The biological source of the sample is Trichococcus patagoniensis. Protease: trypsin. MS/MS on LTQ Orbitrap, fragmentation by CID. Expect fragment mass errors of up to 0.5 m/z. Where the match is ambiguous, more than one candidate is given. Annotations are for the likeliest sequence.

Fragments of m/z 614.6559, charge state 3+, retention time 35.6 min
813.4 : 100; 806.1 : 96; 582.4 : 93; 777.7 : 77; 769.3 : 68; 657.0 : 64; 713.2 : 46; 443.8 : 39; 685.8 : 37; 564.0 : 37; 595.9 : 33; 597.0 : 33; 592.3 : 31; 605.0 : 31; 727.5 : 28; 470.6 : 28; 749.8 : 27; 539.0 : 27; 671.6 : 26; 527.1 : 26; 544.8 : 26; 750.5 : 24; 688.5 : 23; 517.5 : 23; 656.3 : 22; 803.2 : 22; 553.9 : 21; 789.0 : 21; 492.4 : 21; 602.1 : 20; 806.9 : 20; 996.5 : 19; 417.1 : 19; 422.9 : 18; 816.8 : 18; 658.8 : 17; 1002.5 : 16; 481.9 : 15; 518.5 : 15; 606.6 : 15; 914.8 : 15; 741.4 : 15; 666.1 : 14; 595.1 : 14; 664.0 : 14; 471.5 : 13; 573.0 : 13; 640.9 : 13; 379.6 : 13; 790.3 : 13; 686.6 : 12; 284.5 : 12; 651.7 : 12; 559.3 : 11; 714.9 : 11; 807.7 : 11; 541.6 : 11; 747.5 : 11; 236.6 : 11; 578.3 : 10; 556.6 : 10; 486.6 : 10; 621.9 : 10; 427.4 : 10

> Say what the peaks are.
b4 (417.1), y9++ (564.0), y10++ (592.3), y11++ (657.0), y12++ (713.2), y6 (741.4), b14++ or y13++ (777.7), y14++ (813.4)

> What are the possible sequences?
DTAELEGWQAKDPLIR
ID confidence: confident, 99%

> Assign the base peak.
m/z 813.4, ion y14++, the last 14 residues (AELEGWQAKDPLIR), charge 2+.